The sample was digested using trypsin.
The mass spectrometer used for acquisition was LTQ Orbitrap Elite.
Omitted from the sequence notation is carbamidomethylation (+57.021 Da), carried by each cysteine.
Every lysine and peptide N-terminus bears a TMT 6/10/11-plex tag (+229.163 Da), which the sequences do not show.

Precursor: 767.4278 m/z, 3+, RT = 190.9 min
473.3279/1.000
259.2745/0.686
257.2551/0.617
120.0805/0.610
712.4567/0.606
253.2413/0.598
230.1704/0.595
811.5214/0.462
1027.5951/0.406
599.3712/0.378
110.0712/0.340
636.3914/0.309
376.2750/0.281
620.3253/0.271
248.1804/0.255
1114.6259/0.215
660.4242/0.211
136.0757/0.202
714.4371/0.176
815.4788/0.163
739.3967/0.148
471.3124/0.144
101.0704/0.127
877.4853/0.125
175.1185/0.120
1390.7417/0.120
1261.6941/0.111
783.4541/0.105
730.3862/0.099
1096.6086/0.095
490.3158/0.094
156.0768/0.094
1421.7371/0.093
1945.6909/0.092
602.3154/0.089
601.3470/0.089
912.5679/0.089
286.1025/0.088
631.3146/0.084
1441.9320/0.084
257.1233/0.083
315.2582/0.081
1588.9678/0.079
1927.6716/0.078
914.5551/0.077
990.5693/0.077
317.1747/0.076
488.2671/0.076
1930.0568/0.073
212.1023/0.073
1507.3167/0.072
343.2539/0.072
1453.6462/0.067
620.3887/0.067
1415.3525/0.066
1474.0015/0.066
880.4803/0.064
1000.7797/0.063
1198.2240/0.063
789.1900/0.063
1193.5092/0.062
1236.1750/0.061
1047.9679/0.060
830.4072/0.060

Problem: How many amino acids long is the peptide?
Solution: The peptide has 16 residues.

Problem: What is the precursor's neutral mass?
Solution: Multiplying (m/z − 1.00728) by 3 gives a neutral mass of 2299.262 Da.

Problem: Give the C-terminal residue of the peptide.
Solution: The residue is lysine (K).

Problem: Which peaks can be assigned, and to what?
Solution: y(1) at 376.2750, y(2) at 473.3279, y(3) at 636.3914, y(4) at 783.4541, b(1) at 343.2539, b(2) at 471.3124, b(3) at 599.3712, b(4) at 712.4567, b(5) at 811.5214, b(6) at 912.5679, b(7) at 1027.5951, b(8) at 1114.6259, b(9) at 1261.6941, b(8)-H2O at 1096.6086, a(1) at 315.2582, int QQ at 257.1233, Q immonium at 101.0704, F immonium at 120.0805, Y immonium at 136.0757, tag ion at 230.1704

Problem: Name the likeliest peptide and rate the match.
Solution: IQQIVTDSFGAQFYPK
Assignment confidence: 99%